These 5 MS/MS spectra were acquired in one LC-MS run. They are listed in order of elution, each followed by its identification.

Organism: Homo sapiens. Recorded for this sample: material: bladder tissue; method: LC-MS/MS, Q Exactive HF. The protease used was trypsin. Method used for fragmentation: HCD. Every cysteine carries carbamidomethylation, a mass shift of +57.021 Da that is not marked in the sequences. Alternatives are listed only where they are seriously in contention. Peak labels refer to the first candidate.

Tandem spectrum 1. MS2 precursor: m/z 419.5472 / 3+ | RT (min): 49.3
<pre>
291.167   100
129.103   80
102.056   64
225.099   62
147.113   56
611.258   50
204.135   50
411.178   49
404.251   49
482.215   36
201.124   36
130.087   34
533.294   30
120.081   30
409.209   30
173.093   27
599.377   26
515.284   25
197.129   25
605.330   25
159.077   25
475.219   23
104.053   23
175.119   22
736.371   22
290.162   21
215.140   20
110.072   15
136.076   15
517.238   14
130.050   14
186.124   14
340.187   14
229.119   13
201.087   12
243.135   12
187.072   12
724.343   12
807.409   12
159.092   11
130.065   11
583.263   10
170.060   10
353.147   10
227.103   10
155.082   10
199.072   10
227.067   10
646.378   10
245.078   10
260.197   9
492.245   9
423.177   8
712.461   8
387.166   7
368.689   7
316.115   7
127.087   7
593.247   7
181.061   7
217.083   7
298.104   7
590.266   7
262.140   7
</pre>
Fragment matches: 147.113 y1 +K, 204.135 y2 +G, 291.167 y3 +S, 404.251 y4 +I, 533.294 y5 +E, 646.378 y6 +L, 225.099 b2 +SH, 411.178 b3 +W, 482.215 b4 +A, 611.258 b5 +E, 724.343 b6 +L, 129.103 y1-H2O, 130.087 y1-NH3, 186.124 y2-H2O, 515.284 y5-H2O, 593.247 b5-H2O, 583.263 a5, 173.093 int AE-CO, 201.087 int AE, 201.124 int IS, 215.140 int EL-CO, 243.135 int EL, 387.166 int WAE, 102.056 imm(E), 110.072 imm(H), 159.092 imm(W)
Peptide: SHWAELEISGK
Est. probability: 0.99
Error: +0.1 ppm
Protein: CCR4-NOT transcription complex subunit 6 (CNOT6, Q9ULM6)
Protein positions: 29-39
Species: Homo sapiens

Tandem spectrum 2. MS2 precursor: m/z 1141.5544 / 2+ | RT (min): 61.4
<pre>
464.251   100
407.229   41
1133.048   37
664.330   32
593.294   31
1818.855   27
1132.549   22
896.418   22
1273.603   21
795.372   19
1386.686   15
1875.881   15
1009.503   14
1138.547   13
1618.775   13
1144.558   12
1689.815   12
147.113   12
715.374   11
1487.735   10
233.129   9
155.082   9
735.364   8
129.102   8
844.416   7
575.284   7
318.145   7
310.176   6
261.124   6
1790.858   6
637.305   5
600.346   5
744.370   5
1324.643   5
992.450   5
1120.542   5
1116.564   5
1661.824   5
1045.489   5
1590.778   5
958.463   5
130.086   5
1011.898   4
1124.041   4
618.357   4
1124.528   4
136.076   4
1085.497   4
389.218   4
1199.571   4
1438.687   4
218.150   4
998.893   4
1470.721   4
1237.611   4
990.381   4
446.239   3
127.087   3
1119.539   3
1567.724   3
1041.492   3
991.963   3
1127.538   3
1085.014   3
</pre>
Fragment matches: 147.113 y1 +K, 310.176 y2 +Y, 407.229 y3 +P, 464.251 y4 +G, 593.294 y5 +E, 664.330 y6 +A, 795.372 y7 +M, 896.418 y8 +T, 1009.503 y9 +L, 1138.547 y10 +E, 1237.611 y11 +V, 1324.643 y12 +S, 1438.687 y13 +N, 1567.724 y14 +E, 991.963 y18++, 1041.492 y19++ +V, 1085.014 y20++ +S, 600.346 b6, 715.374 b7 +D, 844.416 b8 +E, 958.463 b9 +N, 1045.489 b10 +S, 1144.558 b11 +V, 1273.603 b12 +E, 637.305 b12++, 1386.686 b13 +L, 1487.735 b14 +T, 744.370 b14++, 1618.775 b15 +M, 1689.815 b16 +A, 1818.855 b17 +E, 1875.881 b18 +G, 129.102 y1-H2O, 130.086 y1-NH3, 389.218 y3-H2O, 446.239 y4-H2O, 575.284 y5-H2O, 1120.542 y10-H2O, 1127.538 b11-NH3, 1470.721 b14-NH3, 735.364 b14-H2O++, 1116.564 a11, 1590.778 a15, 1661.824 a16, 1790.858 a17, 1132.549 p-H2O++, 1133.048 p-NH3++, 127.087 int GP-CO, 155.082 int GP, 233.129 int PY-CO, 261.124 int PY, 318.145 int GPY, 136.076 imm(Y)
Peptide: LSVSGRDENSVELTMAEGPYK
Est. probability: 0.99
Error: +2.0 ppm
Protein: Neutral alpha-glucosidase AB (GANAB, Q14697)
Protein positions: 128-148
Species: Homo sapiens

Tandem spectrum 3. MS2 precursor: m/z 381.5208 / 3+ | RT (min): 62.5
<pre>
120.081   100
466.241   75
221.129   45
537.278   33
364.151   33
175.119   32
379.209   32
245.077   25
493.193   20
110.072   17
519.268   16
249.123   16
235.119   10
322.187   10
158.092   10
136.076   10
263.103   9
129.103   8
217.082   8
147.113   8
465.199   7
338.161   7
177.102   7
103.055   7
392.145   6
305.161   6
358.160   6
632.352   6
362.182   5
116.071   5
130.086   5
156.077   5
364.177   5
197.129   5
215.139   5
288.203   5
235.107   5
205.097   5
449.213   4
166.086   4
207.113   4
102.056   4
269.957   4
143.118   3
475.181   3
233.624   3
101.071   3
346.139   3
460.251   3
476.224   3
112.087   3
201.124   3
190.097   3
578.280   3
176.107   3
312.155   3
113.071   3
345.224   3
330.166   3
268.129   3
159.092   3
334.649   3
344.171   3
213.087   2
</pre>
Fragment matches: 175.119 y1 +R, 322.187 y2 +F, 379.209 y3 +G, 466.241 y4 +S, 233.624 y4++, 537.278 y5 +A, 249.123 b2 +TF, 364.151 b3 +D, 493.193 b4 +E, 158.092 y1-NH3, 305.161 y2-NH3, 362.182 y3-NH3, 449.213 y4-NH3, 519.268 y5-H2O, 632.352 y6-H2O, 346.139 b3-H2O, 475.181 b4-H2O, 221.129 a2, 465.199 a4, 177.102 int GF-CO, 205.097 int GF, 217.082 int DE-CO, 235.107 int FD-CO, 245.077 int DE, 263.103 int FD, 358.160 int DEI, 392.145 int FDE, 102.056 imm(E), 112.087 imm(R-NH3), 120.081 imm(F)
Peptide: TFDEIASGFR
Est. probability: 0.99
Error: +0.2 ppm
Protein: Solute carrier family 2, facilitated glucose transporter member 1 (SLC2A1, P11166)
Protein positions: 459-468
Species: Homo sapiens

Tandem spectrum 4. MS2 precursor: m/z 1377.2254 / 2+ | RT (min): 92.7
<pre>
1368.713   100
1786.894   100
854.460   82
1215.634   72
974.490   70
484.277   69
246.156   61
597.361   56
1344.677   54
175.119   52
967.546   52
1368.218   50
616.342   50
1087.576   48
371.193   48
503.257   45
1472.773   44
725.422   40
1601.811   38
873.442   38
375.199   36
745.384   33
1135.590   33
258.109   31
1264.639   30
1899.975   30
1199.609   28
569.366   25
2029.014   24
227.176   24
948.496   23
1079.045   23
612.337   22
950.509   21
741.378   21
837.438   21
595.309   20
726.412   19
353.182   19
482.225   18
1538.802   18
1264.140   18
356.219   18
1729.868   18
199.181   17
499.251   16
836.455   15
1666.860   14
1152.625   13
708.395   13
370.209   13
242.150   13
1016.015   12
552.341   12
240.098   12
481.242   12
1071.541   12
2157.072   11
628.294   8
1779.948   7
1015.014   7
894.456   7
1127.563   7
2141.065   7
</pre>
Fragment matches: 175.119 y1 +R, 246.156 y2 +A, 375.199 y3 +E, 503.257 y4 +Q, 616.342 y5 +L, 745.384 y6 +E, 873.442 y7 +Q, 974.490 y8 +T, 1087.576 y9 +L, 1215.634 y10 +Q, 1344.677 y11 +E, 1472.773 y12 +K, 1601.811 y13 +E, 1729.868 y14 +Q, 1786.894 y15 +G, 1899.975 y16 +I, 2029.014 y17 +E, 1015.014 y17++, 2157.072 y18 +Q, 1079.045 y18++, 1135.590 y19++ +L, 1199.609 y20++ +Q, 1264.140 y21++ +E, 227.176 b2 +LL, 356.219 b3 +E, 484.277 b4 +Q, 597.361 b5 +L, 725.422 b6 +Q, 854.460 b7 +E, 967.546 b8 +I, 1152.625 b10 +GQ, 1538.802 b13 +EKE, 1666.860 b14 +Q, 1779.948 b15 +L, 708.395 b6-NH3, 836.455 b7-H2O, 837.438 b7-NH3, 1264.639 b11-NH3, 199.181 a2, 569.366 a5, 1368.218 p-H2O++, 1368.713 p-NH3++, 240.098 int EQ-H2O, 242.150 int QL, 258.109 int EQ, 353.182 int LEQ-H2O, 370.209 int QLQ, 371.193 int LEQ, 499.251 int EQLQ
Peptide: LLEQLQEIGQEKEQLTQELQEAR
Est. probability: 0.99
Error: +4.3 ppm
Protein: GRIP1-associated protein 1 (GRIPAP1, Q4V328)
Protein positions: 401-423
Species: Homo sapiens

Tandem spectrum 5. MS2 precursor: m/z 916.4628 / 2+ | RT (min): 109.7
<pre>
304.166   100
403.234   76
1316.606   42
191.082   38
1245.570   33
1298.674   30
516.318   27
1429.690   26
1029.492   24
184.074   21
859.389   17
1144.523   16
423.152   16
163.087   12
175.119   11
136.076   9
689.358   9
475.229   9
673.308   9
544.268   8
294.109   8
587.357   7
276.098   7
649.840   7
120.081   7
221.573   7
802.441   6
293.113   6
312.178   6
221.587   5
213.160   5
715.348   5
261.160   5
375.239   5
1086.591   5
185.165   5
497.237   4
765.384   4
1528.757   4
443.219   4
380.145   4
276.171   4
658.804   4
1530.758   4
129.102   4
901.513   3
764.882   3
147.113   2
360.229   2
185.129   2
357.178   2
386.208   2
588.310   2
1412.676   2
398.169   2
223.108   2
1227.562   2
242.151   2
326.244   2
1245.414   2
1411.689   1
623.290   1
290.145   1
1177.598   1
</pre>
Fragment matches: 175.119 y1 +R, 312.178 y2 +H, 443.219 y3 +M, 544.268 y4 +T, 673.308 y5 +E, 859.389 y6 +W, 1029.492 y8 +GL, 1144.523 y9 +D, 1245.570 y10 +T, 623.290 y10++, 1316.606 y11 +A, 658.804 y11++, 1429.690 y12 +L, 715.348 y12++, 1528.757 y13 +V, 764.882 y13++, 191.082 b1 +[+43.0058]-F, 304.166 b2 +L, 403.234 b3 +V, 516.318 b4 +L, 587.357 b5 +A, 1227.562 y10-H2O, 1411.689 y12-H2O, 1412.676 y12-NH3, 163.087 a1, 276.171 a2, 375.239 a3, 185.129 int LA, 185.165 int LV-CO, 213.160 int LV, 326.244 int LVL, 120.081 imm(F), 765.384 y13++ isotope
Peptide: [+43.0058]-FLVLATDGLWETMHR
Est. probability: 0.99
Error: +1.3 ppm
Protein: [Pyruvate dehydrogenase [acetyl-transferring]]-phosphatase 1, mitochondrial (PDP1, Q9P0J1)
Protein positions: 412-426
Species: Homo sapiens